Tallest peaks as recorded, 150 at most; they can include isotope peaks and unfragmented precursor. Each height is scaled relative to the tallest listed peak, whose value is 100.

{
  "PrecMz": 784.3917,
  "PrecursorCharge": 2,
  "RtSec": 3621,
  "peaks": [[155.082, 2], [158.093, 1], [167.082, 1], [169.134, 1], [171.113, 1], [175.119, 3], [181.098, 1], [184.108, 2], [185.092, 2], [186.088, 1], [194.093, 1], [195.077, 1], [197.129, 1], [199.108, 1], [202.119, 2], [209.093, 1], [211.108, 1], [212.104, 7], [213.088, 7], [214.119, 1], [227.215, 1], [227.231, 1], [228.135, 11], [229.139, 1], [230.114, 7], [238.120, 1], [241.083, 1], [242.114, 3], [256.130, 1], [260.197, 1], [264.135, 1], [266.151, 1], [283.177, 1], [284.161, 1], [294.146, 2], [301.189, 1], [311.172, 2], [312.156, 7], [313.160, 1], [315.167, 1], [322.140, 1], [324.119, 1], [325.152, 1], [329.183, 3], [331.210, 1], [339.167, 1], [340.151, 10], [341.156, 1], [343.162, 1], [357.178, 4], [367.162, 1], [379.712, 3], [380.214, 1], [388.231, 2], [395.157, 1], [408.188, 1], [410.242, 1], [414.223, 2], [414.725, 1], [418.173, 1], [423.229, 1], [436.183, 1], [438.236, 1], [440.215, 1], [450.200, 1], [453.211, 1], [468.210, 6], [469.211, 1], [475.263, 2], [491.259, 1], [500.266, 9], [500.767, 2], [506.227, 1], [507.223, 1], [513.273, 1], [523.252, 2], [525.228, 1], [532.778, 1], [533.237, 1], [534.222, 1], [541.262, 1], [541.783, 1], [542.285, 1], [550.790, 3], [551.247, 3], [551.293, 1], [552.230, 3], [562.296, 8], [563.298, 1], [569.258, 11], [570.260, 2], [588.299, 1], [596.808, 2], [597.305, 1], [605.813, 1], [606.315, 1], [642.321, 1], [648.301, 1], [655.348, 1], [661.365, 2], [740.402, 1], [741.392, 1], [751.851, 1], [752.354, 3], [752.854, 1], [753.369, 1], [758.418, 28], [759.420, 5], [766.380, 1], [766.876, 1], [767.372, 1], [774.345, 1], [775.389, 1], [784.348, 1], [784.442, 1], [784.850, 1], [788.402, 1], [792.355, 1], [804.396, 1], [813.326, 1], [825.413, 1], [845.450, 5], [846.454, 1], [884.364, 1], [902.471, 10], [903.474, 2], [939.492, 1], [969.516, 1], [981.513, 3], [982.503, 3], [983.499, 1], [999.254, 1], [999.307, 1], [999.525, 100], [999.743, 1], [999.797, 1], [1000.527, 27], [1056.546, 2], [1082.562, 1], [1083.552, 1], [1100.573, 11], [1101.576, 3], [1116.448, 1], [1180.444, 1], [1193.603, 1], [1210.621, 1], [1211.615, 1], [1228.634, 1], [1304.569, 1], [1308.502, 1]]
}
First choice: (pyro)-QEVQTPGSPVSSGGVR - confident, 99%
Mods: cyclisation to pyroglutamate on the N-terminus
Formula: C65H106N20O25
Theoretical neutral mass: 1566.7638 Da
Explained intensity: 89%
Cleavages seen: 13 of 15
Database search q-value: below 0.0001
Protein match: Zygote arrest protein 1 (zar1, Q7T3T8)
Protein positions: 111-126
Organism: Danio rerio
Order not fixed by the main ion series: Q1-E2, G14-V15
Ions assigned: [(175.119, "y1"), (331.210, "y3"), (388.231, "y4"), (475.263, "y5"), (562.296, "y6"), (661.365, "y7"), (758.418, "y8"), (379.712, "y8++"), (845.450, "y9"), (423.229, "y9++"), (902.471, "y10"), (999.525, "y11"), (500.266, "y11++"), (1100.573, "y12"), (550.790, "y12++"), (1228.634, "y13"), (241.083, "b2"), (340.151, "b3"), (468.210, "b4"), (569.258, "b5"), (158.093, "y1-NH3"), (740.402, "y8-H2O"), (741.392, "y8-NH3"), (414.223, "y9-H2O++"), (981.513, "y11-H2O"), (982.503, "y11-NH3"), (491.259, "y11-H2O++"), (1082.562, "y12-H2O"), (541.783, "y12-H2O++"), (1210.621, "y13-H2O"), (1211.615, "y13-NH3"), (605.813, "y13-H2O++"), (655.348, "y14-H2O++"), (322.140, "b3-H2O"), (450.200, "b4-H2O"), (551.247, "b5-H2O"), (552.230, "b5-NH3"), (648.301, "b6-H2O"), (792.355, "b8-H2O"), (213.088, "a2"), (312.156, "a3"), (440.215, "a4"), (541.262, "a5"), (775.389, "precursor-H2O++"), (155.082, "int. PG"), (167.082, "int. SP-H2O"), (169.134, "int. PV-CO"), (171.113, "int. TP-CO"), (181.098, "int. TP-H2O"), (185.092, "int. SP"), (197.129, "int. PV"), (199.108, "int. TP"), (202.119, "int. QT-CO"), (212.104, "int. QT-H2O"), (214.119, "int. GGV"), (228.135, "int. VQ"), (230.114, "int. QT"), (238.120, "int. TPG-H2O"), (242.114, "int. PGS"), (256.130, "int. TPG"), (266.151, "int. SPV-H2O"), (284.161, "int. SPV"), (311.172, "int. VQT-H2O"), (329.183, "int. VQT"), (339.167, "int. PGSP"), (343.162, "int. TPGS"), (357.178, "int. EVQ"), (438.236, "int. PGSPV"), (229.139, "int. VQ isotope"), (313.160, "a3 isotope"), (341.156, "b3 isotope"), (380.214, "y8++ isotope"), (414.725, "y9-H2O++ isotope"), (469.211, "b4 isotope"), (500.767, "y11++ isotope"), (542.285, "y12-H2O++ isotope"), (551.293, "y12++ isotope"), (563.298, "y6 isotope"), (570.260, "b5 isotope"), (606.315, "y13-H2O++ isotope"), (759.420, "y8 isotope"), (846.454, "y9 isotope"), (903.474, "y10 isotope"), (983.499, "y11-NH3 isotope"), (1000.527, "y11 isotope"), (1101.576, "y12 isotope")]

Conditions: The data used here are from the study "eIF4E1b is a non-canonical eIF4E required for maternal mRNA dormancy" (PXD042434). Sample origin: Danio rerio. The peptides result from digestion with trypsin. Fragmentation was done with HCD.